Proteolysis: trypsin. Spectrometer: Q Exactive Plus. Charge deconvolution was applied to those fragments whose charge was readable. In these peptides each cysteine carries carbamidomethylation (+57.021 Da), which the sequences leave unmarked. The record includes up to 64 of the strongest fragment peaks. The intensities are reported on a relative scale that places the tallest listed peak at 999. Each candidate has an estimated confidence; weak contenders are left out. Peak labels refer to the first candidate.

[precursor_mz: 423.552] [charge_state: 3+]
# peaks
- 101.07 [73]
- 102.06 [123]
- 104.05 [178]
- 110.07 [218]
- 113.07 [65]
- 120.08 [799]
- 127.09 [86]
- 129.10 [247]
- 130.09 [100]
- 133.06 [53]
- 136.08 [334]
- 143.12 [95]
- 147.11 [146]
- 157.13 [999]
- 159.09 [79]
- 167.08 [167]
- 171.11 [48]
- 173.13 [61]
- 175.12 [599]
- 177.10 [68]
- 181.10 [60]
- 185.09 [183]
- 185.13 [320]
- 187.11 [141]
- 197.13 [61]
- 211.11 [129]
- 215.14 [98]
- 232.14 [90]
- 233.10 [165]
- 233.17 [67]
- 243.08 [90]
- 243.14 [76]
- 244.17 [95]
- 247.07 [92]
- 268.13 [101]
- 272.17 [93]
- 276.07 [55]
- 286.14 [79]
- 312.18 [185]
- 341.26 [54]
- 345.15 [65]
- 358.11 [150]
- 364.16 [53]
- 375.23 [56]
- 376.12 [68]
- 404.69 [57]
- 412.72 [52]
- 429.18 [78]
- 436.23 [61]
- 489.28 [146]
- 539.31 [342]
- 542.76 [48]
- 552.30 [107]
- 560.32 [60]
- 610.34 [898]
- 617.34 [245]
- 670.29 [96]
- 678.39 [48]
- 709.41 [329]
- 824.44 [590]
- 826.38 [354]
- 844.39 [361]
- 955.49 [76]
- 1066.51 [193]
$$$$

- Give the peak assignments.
  175.12,y1
312.18,y2
539.31,y4
610.34,y5
709.41,y6
824.44,y7
412.72,y7(2+)
955.49,y8
185.13,b2
844.39,b8
1066.51,y9-18
826.38,b8-18
157.13,a2
143.12,int VA-28
171.11,int VA
215.14,int LE-28
243.14,int LE
247.07,int MD
286.14,int DVA
358.11,int EMD-18
376.12,int EMD
436.23,int ANLH
102.06,E immonium
104.05,M immonium
110.07,H immonium

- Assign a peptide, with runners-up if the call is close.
  ALEMDVANLHR
Posterior probability: 99%

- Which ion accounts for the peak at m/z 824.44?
  The peak at m/z 824.44 is assigned to y7, which represents the last 7 residues (DVANLHR), charge 1+.

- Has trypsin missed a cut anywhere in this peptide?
  There are none.

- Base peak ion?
  The signal at m/z 157.13 is annotated a2: the first 2 residues (AL), charge 1+, minus CO.

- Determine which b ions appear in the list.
  b2 and b8.